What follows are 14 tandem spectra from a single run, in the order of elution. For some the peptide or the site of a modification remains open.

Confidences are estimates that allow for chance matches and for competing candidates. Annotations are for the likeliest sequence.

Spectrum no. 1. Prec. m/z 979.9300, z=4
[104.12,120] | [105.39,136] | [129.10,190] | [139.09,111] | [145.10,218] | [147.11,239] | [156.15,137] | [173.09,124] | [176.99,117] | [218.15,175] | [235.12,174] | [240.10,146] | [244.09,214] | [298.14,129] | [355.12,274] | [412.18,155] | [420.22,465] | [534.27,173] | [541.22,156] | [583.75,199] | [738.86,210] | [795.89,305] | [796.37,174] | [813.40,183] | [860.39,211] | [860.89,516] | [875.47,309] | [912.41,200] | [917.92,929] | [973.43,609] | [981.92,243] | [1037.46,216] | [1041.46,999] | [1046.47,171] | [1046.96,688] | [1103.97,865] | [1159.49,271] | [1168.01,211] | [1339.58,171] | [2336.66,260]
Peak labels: [(147.11, "y1"), (218.15, "y2"), (420.22, "y4"), (875.47, "y8"), (738.86, "y15^2"), (795.89, "y16^2"), (860.39, "y17^2"), (917.92, "y18^2"), (1046.47, "y20^2"), (1103.97, "y21^2"), (1168.01, "y22^2"), (173.09, "b2"), (912.41, "b9"), (1041.46, "b10"), (129.10, "y1-H2O"), (973.43, "y19-NH3^2"), (1037.46, "y20-H2O^2"), (1159.49, "y22-NH3^2"), (412.18, "b8-H2O^2"), (145.10, "a2"), (235.12, "int(PH)"), (244.09, "int(EN)"), (298.14, "int(AEP)"), (541.22, "int(PAENE)"), (860.89, "y17^2 iso1")]
Plausible peptides:
#1 TAM(ox)STPHVAEPAENEQDEQDENGAEASADLRADAMAK at M+1 [75%]
#2 TAM(ox)STPHVAEPAEN(deam)EQDEQDENGAEASADLRADAMAK [5%]
#3 something else [20%]
The 1 Da shift has two readings: isotope or deamidation.
Protein match: Moesin (MSN, P26038)

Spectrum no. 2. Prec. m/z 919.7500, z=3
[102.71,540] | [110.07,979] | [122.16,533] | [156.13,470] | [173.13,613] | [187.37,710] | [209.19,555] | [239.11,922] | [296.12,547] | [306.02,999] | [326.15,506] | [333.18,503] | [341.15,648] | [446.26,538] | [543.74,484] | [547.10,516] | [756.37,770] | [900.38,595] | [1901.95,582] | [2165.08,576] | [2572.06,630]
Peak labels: [(333.18, "y3"), (446.26, "y4"), (239.11, "b2"), (326.15, "b3"), (756.37, "b7"), (341.15, "int(NPE)"), (110.07, "imm(H)")]
Plausible peptides:
#1 HTSPVFSPANPESSM(ox)EDC(cam)LAHLGEK at M+1 [55%]
#2 something else [45%]

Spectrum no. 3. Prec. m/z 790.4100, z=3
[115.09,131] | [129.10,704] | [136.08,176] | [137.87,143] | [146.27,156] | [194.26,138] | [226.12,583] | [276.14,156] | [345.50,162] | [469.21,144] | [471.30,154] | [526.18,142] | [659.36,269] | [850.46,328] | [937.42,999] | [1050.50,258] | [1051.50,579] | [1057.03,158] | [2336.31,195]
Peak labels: [(850.46, "y7"), (659.36, "y11^2"), (937.42, "b7"), (469.21, "b7^2"), (1050.50, "b8"), (129.10, "y1-H2O"), (136.08, "imm(Y)"), (1051.50, "b8 iso1")]
Plausible peptides:
#1 YYRQNPDIPQLEPSDYLKK at M+2 [60%]
#2 something else [40%]

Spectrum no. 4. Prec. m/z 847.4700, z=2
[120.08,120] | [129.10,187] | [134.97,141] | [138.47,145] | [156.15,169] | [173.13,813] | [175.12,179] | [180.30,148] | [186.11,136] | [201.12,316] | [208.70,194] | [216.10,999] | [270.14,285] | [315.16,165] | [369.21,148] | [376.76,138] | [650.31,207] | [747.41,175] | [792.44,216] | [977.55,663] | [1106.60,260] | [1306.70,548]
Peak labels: [(175.12, "y1"), (792.44, "y6"), (977.55, "y8"), (1106.60, "y9"), (1306.70, "y11"), (201.12, "b2"), (270.14, "b3-H2O"), (369.21, "b4-H2O"), (173.13, "a2"), (315.16, "int(EGK)")]
Plausible peptides:
#1 TVSVSLEGKNYLLNR at M+1 [90%]
Monoisotopic mass: 1691.9206 Da
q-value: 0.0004
Protein match: Trehalase (TREH, O43280)

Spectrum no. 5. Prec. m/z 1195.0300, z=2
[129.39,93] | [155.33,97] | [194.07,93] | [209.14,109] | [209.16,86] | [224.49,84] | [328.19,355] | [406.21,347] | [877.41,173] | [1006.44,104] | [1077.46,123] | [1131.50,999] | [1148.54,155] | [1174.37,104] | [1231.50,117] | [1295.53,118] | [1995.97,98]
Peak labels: [(406.21, "y3"), (877.41, "y8"), (1006.44, "y9"), (1148.54, "y11"), (328.19, "b3"), (1131.50, "y11-NH3")]
Plausible peptides:
#1 LVDVEEM(ox)NYMAAEGEGEVC(cam)VK at M+1 [50%]
#2 LVDVEEMNYM(ox)AAEGEGEVC(cam)VK at M+1 [35%]
Too few site-determining ions to place the modification firmly.
Protein match: Long-chain-fatty-acid--CoA ligase 1 (ACSL1, P33121)

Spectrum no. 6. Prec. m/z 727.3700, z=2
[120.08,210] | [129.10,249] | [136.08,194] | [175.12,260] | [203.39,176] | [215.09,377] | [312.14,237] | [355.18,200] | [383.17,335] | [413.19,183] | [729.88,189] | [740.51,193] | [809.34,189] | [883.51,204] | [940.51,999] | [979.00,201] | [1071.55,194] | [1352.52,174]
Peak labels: [(175.12, "y1"), (883.51, "y9"), (940.51, "y10"), (1071.55, "y11"), (215.09, "b2"), (312.14, "b3"), (383.17, "b4"), (355.18, "a4")]
Plausible peptides:
#1 (+26)-MGPAMGPALGAGIER [40%]
#2 something else [60%]

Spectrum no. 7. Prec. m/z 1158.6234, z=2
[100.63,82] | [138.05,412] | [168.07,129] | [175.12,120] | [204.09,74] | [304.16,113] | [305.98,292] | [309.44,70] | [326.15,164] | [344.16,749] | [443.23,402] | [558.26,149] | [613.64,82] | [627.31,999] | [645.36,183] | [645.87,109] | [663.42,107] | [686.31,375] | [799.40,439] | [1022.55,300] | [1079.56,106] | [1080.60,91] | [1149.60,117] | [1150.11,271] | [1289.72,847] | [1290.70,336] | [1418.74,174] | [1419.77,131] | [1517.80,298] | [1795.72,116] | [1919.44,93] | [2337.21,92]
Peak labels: [(175.12, "y1"), (304.16, "y2"), (627.31, "y5"), (1022.55, "y9"), (1079.56, "y10"), (1289.72, "y12"), (645.36, "y12^2"), (1418.74, "y13"), (1517.80, "y14"), (344.16, "b3"), (443.23, "b4"), (558.26, "b5"), (686.31, "b6"), (799.40, "b7"), (326.15, "b3-H2O"), (1149.60, "precursor-H2O^2"), (1150.11, "precursor-NH3^2")]
Plausible peptides:
#1 (+26)-M(ox)GLVDQLVEPLGPGLKPPEER [90%]
Monoisotopic mass: 2315.2195 Da
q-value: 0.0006
Protein match: Trifunctional enzyme subunit alpha, mitochondrial (HADHA, P40939)

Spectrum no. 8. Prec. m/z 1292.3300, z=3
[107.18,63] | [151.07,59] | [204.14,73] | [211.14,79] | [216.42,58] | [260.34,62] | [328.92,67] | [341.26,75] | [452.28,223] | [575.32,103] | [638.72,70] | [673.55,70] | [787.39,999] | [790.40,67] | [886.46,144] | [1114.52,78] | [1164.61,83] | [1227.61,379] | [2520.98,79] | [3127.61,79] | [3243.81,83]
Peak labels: [(204.14, "y2"), (575.32, "y6"), (787.39, "y8"), (886.46, "y9"), (1114.52, "b10"), (1227.61, "b11"), (1164.61, "b22-H2O^2"), (211.14, "int(IP)"), (452.28, "int(PLLQ)")]
Plausible peptides:
#1 KPM(ox)YYTGGSLIPLLQLPGDDGLNVEWLVPDVQGSGK at M+2 [35%]
#2 KPM(ox)YYTGGSLIPLLQLPGDDGLN(deam)VEWLVPDVQGSGK at M+1 [15%]
#3 something else [50%]
The 1 Da shift has two readings: isotope or deamidation.

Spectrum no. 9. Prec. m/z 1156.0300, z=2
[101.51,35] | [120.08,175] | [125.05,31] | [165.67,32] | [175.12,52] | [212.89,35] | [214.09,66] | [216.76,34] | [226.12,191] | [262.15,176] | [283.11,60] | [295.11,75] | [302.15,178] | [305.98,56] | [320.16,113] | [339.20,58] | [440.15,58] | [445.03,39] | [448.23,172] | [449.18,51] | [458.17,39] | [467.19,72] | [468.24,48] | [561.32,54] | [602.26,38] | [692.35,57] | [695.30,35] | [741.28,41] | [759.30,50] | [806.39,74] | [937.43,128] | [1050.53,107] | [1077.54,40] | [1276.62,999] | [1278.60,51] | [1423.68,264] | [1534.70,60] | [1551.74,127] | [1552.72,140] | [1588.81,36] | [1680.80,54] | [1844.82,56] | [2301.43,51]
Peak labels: [(175.12, "y1"), (262.15, "y2"), (448.23, "y3"), (561.32, "y4"), (692.35, "y5"), (806.39, "y6"), (937.43, "y7"), (1050.53, "y8"), (1276.62, "y10"), (1423.68, "y11"), (1551.74, "y12"), (1680.80, "y13"), (320.16, "b3"), (467.19, "b4"), (759.30, "b6"), (1534.70, "y12-NH3"), (302.15, "b3-H2O"), (449.18, "b4-H2O"), (695.30, "b6-CH4SO"), (741.28, "b6-H2O"), (1844.82, "b15-H2O"), (295.11, "int(FM(ox))"), (440.15, "int(M(ox)YE)"), (458.17, "int(FM(ox)Y)"), (120.08, "imm(F)")]
Plausible peptides:
#1 ATFM(ox)YEQFPELMNMLWSR at M+1 [99%]
Monoisotopic mass: 2309.0319 Da
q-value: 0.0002
Protein match: Clathrin interactor 1 (CLINT1, Q14677)

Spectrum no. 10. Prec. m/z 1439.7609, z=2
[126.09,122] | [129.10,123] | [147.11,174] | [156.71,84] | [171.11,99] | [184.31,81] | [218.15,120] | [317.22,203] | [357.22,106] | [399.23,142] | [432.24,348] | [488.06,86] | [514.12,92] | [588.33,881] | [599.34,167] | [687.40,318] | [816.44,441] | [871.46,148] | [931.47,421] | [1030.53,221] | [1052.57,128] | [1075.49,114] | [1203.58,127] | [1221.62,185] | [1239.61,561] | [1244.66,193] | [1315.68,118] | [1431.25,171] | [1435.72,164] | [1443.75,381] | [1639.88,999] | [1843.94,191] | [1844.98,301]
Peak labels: [(147.11, "y1"), (218.15, "y2"), (317.22, "y3"), (432.24, "y4"), (588.33, "y6"), (687.40, "y7"), (816.44, "y8"), (931.47, "y9"), (1030.53, "y10"), (1244.66, "y12"), (1443.75, "y15"), (1639.88, "y17"), (171.11, "b1"), (399.23, "b3"), (599.34, "b5"), (1239.61, "b11"), (129.10, "y1-H2O"), (871.46, "b8-NH3"), (1221.62, "b11-H2O"), (1431.25, "precursor-NH3^2")]
Plausible peptides:
#1 (ac)-KLDSLTTSFGFPVGAATLVDEVGVDVAK [85%]
#2 something else [15%]
Monoisotopic mass: 2877.5012 Da
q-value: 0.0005
Protein match: Trifunctional enzyme subunit alpha, mitochondrial (HADHA, P40939)

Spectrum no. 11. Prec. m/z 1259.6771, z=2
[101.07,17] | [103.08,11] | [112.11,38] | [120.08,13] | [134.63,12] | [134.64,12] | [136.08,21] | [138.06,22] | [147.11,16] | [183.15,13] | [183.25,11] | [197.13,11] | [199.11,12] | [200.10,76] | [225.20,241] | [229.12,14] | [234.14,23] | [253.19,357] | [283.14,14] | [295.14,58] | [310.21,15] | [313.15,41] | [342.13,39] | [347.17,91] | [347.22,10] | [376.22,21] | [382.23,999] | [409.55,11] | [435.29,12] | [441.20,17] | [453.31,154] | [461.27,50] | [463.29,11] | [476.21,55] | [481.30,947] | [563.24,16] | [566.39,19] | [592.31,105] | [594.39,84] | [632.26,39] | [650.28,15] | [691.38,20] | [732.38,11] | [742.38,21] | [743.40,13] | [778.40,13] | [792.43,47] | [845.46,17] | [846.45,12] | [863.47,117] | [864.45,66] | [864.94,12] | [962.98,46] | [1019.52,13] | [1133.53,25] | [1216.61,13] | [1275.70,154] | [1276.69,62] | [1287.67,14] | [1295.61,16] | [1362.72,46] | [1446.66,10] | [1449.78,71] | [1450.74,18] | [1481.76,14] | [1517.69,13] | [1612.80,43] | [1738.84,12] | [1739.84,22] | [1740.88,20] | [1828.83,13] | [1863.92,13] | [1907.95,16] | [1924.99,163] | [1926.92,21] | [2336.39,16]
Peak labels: [(147.11, "y1"), (234.14, "y2"), (461.27, "y4"), (592.31, "y5"), (691.38, "y6"), (792.43, "y7"), (863.47, "y8"), (1275.70, "y12"), (1362.72, "y13"), (1449.78, "y14"), (1612.80, "y15"), (1740.88, "y16"), (1924.99, "y18"), (962.98, "y18^2"), (1019.52, "y19^2"), (253.19, "b2"), (382.23, "b3"), (481.30, "b4"), (594.39, "b5"), (845.46, "y8-H2O"), (846.45, "y8-NH3"), (1907.95, "y18-NH3"), (463.29, "b4-H2O"), (112.11, "a1"), (225.20, "a2"), (453.31, "a4"), (566.39, "a5"), (199.11, "int(PT)"), (229.12, "int(EV)"), (295.14, "int(PSQ-H2O)"), (310.21, "int(VIP)"), (313.15, "int(PSQ)"), (476.21, "int(PSQY)"), (563.24, "int(PSQYS)"), (650.28, "int(PSQYSS)"), (101.07, "imm(Q)"), (136.08, "imm(Y)")]
Plausible peptides:
#1 (+26)-LLEVIPSQYSSPTTIATVMNLSK [85%]
#2 something else [15%]
Monoisotopic mass: 2517.3400 Da
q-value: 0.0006
Protein match: Peroxisomal bifunctional enzyme (EHHADH, Q08426)

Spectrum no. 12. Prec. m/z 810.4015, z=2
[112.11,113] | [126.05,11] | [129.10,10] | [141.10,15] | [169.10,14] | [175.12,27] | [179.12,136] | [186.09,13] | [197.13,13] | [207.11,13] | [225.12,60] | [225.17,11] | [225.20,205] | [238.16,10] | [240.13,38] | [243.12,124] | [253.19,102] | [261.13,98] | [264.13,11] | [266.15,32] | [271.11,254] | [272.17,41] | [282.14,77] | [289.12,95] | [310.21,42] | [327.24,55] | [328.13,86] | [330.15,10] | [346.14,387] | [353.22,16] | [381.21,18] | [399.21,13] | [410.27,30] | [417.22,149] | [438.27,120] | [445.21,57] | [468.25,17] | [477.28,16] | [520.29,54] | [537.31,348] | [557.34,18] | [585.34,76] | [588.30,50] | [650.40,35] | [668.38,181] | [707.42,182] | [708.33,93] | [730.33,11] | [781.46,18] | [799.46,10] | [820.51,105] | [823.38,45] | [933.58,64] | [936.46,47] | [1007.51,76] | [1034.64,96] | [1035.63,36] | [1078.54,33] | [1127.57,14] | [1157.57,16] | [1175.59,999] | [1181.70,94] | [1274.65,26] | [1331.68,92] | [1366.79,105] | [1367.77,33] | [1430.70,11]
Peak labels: [(175.12, "y1"), (823.38, "y7"), (936.46, "y8"), (1007.51, "y9"), (1078.54, "y10"), (1175.59, "y11"), (588.30, "y11^2"), (1274.65, "y12"), (1331.68, "y13"), (289.12, "b2"), (346.14, "b3"), (445.21, "b4"), (1157.57, "y11-H2O"), (225.12, "b2-CH4SO"), (271.11, "b2-H2O"), (282.14, "b3-CH4SO"), (328.13, "b3-H2O"), (381.21, "b4-CH4SO"), (261.13, "a2"), (417.22, "a4"), (141.10, "int(PA-CO)"), (169.10, "int(PA)"), (197.13, "int(VP)"), (240.13, "int(PAA)"), (353.22, "int(VGVP)"), (468.25, "int(PAALD)")]
Plausible peptides:
#1 (ac)-M(ox)VGVPAALDMMLTGR [85%]
#2 something else [15%]
Monoisotopic mass: 1618.7881 Da
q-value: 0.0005
Protein match: Trifunctional enzyme subunit alpha, mitochondrial (HADHA, P40939)

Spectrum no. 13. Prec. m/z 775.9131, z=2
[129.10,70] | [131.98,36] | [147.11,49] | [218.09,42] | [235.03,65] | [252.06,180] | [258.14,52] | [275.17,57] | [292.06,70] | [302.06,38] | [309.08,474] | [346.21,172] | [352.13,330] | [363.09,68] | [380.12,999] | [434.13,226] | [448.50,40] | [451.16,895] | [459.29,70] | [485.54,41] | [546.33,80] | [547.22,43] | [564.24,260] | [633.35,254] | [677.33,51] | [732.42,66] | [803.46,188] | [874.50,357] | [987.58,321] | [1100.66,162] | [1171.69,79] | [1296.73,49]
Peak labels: [(147.11, "y1"), (275.17, "y2"), (346.21, "y3"), (459.29, "y4"), (546.33, "y5"), (633.35, "y6"), (732.42, "y7"), (803.46, "y8"), (874.50, "y9"), (987.58, "y10"), (1100.66, "y11"), (1171.69, "y12"), (252.06, "b2"), (309.08, "b3"), (380.12, "b4"), (451.16, "b5"), (564.24, "b6"), (677.33, "b7"), (129.10, "y1-H2O"), (258.14, "y2-NH3"), (235.03, "b2-NH3"), (292.06, "b3-NH3"), (363.09, "b4-NH3"), (434.13, "b5-NH3"), (547.22, "b6-NH3"), (352.13, "a4")]
Plausible peptides:
#1 NDGAAILAAVSSIAQK plus a sodium ion in place of a proton (+21.982 Da), site not determined [90%]
Protein match: NADH-ubiquinone oxidoreductase 75 kDa subunit, mitochondrial (NDUFS1, P28331)

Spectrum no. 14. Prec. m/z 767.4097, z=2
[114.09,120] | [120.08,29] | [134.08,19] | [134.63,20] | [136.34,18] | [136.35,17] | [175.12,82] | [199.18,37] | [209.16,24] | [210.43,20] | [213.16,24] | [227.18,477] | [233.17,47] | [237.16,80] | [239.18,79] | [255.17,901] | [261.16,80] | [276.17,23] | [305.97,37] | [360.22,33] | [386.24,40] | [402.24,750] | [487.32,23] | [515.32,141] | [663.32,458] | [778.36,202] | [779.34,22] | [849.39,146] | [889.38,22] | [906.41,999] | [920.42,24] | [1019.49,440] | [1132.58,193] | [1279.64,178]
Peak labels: [(175.12, "y1"), (276.17, "y2"), (663.32, "y6"), (778.36, "y7"), (849.39, "y8"), (906.41, "y9"), (1019.49, "y10"), (1132.58, "y11"), (1279.64, "y12"), (255.17, "b2"), (402.24, "b3"), (515.32, "b4"), (889.38, "y9-NH3"), (237.16, "b2-H2O"), (114.09, "a1"), (227.18, "a2"), (233.17, "int(LF-CO)"), (261.16, "int(LF)"), (120.08, "imm(F)")]
Plausible peptides:
#1 (ac)-VLFLLGADGGC(cam)ITR [85%]
#2 something else [15%]
Monoisotopic mass: 1532.8021 Da
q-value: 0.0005
Protein match: NADH-ubiquinone oxidoreductase 75 kDa subunit, mitochondrial (NDUFS1, P28331)

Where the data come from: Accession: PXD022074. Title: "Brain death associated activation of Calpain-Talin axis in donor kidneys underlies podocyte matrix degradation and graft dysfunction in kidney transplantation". Sample: Homo sapiens. Sample details: run type: fraction series; material: kidney cortex biopsy, pooled; fraction: gel slice 10. Proteins were cut into peptides with trypsin. Acquired on Q Exactive HF.